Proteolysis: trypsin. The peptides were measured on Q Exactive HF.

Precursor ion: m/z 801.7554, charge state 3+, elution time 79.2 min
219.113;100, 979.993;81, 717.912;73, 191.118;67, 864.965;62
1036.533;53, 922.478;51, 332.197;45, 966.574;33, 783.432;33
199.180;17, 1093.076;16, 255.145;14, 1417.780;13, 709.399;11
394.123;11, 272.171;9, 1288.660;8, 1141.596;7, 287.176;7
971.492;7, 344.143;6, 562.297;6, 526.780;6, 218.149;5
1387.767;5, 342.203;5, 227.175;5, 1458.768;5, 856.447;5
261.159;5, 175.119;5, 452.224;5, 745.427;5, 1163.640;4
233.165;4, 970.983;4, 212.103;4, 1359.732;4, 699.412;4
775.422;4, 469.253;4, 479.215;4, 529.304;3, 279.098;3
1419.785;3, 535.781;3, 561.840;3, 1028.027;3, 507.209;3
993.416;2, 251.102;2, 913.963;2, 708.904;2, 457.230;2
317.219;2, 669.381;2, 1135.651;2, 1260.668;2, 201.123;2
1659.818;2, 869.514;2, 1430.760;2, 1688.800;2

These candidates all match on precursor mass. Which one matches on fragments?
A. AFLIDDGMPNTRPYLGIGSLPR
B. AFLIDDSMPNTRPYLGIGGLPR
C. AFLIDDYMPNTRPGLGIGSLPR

AFLIDDYMPNTRPGLGIGSLPR, labeled C. Matched ions (b and y): 11 for A, 9 for B and 17 for C.

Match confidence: almost certain, 99%
Assigned peaks:
* 175.119 = y1
* 191.118 = a2
* 199.180 = int LI-CO
* 201.123 = int SL
* 212.103 = int PN
* 219.113 = b2
* 227.175 = int LI
* 233.165 = int FL-CO
* 251.102 = int DY-CO
* 255.145 = y2-NH3
* 261.159 = int FL
* 272.171 = y2
* 279.098 = int DY
* 332.197 = b3
* 342.203 = int LID
* 344.143 = int IDD
* 394.123 = int DDY
* 457.230 = int LIDD
* 469.253 = int PNTR
* 507.209 = int IDDY
* 529.304 = y5
* 561.840 = y11^2
* 669.381 = y13^2
* 699.412 = y7
* 708.904 = y14-H2O^2
* 709.399 = y14-NH3^2
* 717.912 = y14^2
* 783.432 = y15^2
* 856.447 = y16-NH3^2
* 864.965 = y16^2
* 869.514 = y9
* 913.963 = y17-NH3^2
* 922.478 = y17^2
* 966.574 = y10
* 970.983 = y18-H2O^2
* 971.492 = y18-H2O^2+i
* 979.993 = y18^2
* 1028.027 = y19-NH3^2
* 1036.533 = y19^2
* 1093.076 = y20^2
* 1417.780 = y14-NH3